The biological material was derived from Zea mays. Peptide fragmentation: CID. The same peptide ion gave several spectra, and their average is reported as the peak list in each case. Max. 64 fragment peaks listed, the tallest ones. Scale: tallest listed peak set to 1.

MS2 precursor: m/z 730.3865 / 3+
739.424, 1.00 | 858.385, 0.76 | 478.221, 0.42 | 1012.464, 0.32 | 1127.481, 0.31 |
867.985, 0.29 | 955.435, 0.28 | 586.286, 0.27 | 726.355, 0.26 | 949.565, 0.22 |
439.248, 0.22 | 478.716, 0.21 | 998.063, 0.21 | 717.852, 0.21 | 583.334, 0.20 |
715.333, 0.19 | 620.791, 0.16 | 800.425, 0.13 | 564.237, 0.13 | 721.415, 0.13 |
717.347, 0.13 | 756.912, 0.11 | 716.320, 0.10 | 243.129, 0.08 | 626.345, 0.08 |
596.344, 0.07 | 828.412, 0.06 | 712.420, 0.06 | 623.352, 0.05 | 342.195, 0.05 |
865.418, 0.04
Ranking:
* EIVQLGVPIIDGPPDDENLR - highly likely, 90%
Elemental formula: C96H157N25O33 | Calculated monoisotopic mass: 2188.1376 Da | Intensity explained: 72% | Order not fixed by the main ion series: E1-I2, Q4-L5, G6-V7, P8-I9, P14-R20
Annotated peaks:
858.385	y7
955.435	y8 +P
478.221	y8 2+
1012.464	y9 +G
1127.481	y10 +D
564.237	y10 2+
620.791	y11 2+ +I
243.129	b2 +EI
342.195	b3 +V
583.334	b5 +QL
739.424	b7 +GV
949.565	b9 +PI
717.347	y13-NH3 2+
623.352	b6-NH3
721.415	b7-H2O
439.248	internal PIID
478.716	y8 2+ iso1
717.852	y13-NH3 2+ iso1